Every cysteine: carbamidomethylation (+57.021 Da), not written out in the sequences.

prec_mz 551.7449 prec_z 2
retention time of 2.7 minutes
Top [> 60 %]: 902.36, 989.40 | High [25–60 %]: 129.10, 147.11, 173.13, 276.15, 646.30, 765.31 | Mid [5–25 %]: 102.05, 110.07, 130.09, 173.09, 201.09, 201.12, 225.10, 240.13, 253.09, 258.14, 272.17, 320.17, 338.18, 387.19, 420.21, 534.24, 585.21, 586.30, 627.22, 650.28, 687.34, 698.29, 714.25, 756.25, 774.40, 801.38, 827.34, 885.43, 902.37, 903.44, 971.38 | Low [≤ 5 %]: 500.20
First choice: LSHDNMEEK
How sure: near certain
PTMs: none
Theoretical neutral mass: 1101.4761 Da
Precursor error: -0.7 ppm
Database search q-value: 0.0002
Order not fixed by the main ion series: N5-M6
Ion assignments:
- y8, 989.40
- y6, 765.31
- a2, 173.13
- y1-H2O, 129.10
- y2, 276.15
- y1, 147.11
- y2-H2O, 258.14
- imm(H), 110.07
- y1-NH3, 130.09
- y5, 650.28
- y7, 902.37
- b2, 201.12
- y8-H2O, 971.38
- int SH, 225.10
- int HD, 253.09
- b7, 827.34
- imm(E), 102.05
- b6, 698.29
- y3-H2O, 387.19
- b3, 338.18
- b3-H2O, 320.17

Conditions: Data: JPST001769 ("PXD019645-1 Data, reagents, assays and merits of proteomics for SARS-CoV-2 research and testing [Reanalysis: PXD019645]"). Protein cleavage by trypsin. MS instrument: Orbitrap Fusion Lumos.